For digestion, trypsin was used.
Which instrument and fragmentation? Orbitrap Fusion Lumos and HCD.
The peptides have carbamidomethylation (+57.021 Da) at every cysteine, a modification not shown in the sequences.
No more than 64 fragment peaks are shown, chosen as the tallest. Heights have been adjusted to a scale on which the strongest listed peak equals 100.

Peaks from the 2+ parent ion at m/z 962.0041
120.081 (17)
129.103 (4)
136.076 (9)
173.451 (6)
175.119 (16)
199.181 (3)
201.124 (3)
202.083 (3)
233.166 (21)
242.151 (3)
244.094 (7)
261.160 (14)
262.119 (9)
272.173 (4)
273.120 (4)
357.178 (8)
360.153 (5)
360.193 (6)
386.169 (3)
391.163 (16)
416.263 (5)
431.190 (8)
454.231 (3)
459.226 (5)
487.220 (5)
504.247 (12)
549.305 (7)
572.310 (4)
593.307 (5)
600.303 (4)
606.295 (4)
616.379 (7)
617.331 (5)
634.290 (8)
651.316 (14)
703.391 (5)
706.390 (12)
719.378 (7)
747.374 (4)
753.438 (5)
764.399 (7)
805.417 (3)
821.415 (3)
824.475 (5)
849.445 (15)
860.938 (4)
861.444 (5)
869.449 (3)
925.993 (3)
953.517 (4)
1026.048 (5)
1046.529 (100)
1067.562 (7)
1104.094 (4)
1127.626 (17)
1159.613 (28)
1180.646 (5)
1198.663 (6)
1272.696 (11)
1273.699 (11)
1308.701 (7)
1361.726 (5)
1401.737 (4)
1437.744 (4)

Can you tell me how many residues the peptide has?
A total of 16 residues.

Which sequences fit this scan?
FIFNEIIPQDLGFVDR (0.99)

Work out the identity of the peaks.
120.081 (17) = Imm-F
129.103 (4) = n/a
136.076 (9) = n/a
173.451 (6) = n/a
175.119 (16) = y1
199.181 (3) = n/a
201.124 (3) = n/a
202.083 (3) = n/a
233.166 (21) = a2
242.151 (3) = n/a
244.094 (7) = NE internal
261.160 (14) = b2
262.119 (9) = FN internal
272.173 (4) = n/a
273.120 (4) = y2-17
357.178 (8) = NEI internal
360.153 (5) = n/a
360.193 (6) = n/a
386.169 (3) = n/a
391.163 (16) = FNE internal
416.263 (5) = n/a
431.190 (8) = n/a
454.231 (3) = IPQD internal
459.226 (5) = n/a
487.220 (5) = n/a
504.247 (12) = IFNE internal
549.305 (7) = n/a
572.310 (4) = n/a
593.307 (5) = y5
600.303 (4) = n/a
606.295 (4) = n/a
616.379 (7) = n/a
617.331 (5) = n/a
634.290 (8) = b5-17
651.316 (14) = b5
703.391 (5) = n/a
706.390 (12) = y6
719.378 (7) = n/a
747.374 (4) = b6-17
753.438 (5) = n/a
764.399 (7) = b6
805.417 (3) = n/a
821.415 (3) = y7
824.475 (5) = n/a
849.445 (15) = n/a
860.938 (4) = n/a
861.444 (5) = n/a
869.449 (3) = n/a
925.993 (3) = n/a
953.517 (4) = n/a
1026.048 (5) = n/a
1046.529 (100) = y9
1067.562 (7) = n/a
1104.094 (4) = n/a
1127.626 (17) = n/a
1159.613 (28) = y10
1180.646 (5) = n/a
1198.663 (6) = n/a
1272.696 (11) = y11
1273.699 (11) = y11 M+1
1308.701 (7) = n/a
1361.726 (5) = n/a
1401.737 (4) = y12
1437.744 (4) = n/a